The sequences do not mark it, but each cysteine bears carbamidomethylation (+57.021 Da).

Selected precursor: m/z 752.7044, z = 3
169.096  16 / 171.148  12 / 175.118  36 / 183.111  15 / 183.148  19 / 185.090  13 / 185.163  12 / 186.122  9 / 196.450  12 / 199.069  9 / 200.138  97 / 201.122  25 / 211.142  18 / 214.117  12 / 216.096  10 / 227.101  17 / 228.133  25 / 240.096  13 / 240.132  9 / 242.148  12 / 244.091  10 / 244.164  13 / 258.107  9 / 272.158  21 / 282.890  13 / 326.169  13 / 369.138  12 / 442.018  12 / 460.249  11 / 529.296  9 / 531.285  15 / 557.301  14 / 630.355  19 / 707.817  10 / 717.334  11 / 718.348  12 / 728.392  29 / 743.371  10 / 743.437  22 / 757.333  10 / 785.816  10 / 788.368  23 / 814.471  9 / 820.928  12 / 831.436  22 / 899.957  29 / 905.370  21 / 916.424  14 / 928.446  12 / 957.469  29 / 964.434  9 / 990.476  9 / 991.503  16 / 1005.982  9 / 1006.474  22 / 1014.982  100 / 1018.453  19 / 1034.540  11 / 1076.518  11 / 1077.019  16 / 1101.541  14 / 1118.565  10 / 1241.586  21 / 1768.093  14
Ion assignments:
- y1, 175.118
- y4, 460.249
- y5, 531.285
- y6, 630.355
- y7, 743.437
- y8, 814.471
- y15²⁺, 820.928
- y17²⁺, 899.957
- y18²⁺, 957.469
- y19²⁺, 1014.982
- b2, 228.133
- b14²⁺, 757.333
- y19-H2O²⁺, 1005.982
- y19-NH3²⁺, 1006.474
- a2, 200.138
- internal AGI, 242.148
Match: NIDDGTADRPYSHALVAGIDR
Estimated probability: 0.99
PTMs: none
Chemical formula: C95H150N30O34
Calculated mass: 2255.0931 Da
Matched intensity: 41%
Cleavages seen: 10 of 20
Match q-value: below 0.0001
Protein match: 60S ribosomal protein L27 (RPL27, A0A671X2M2)
Location: 28-48
Species: Sparus aurata

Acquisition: Biological source: Sparus aurata. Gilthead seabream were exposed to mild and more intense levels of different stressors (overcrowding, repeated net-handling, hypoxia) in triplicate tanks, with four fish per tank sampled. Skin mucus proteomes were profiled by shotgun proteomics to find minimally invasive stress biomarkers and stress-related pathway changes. Experimental condition: material: skin mucus; treatment: repeated net-handling. Proteins were cut into peptides with trypsin. Spectrometer: Q Exactive.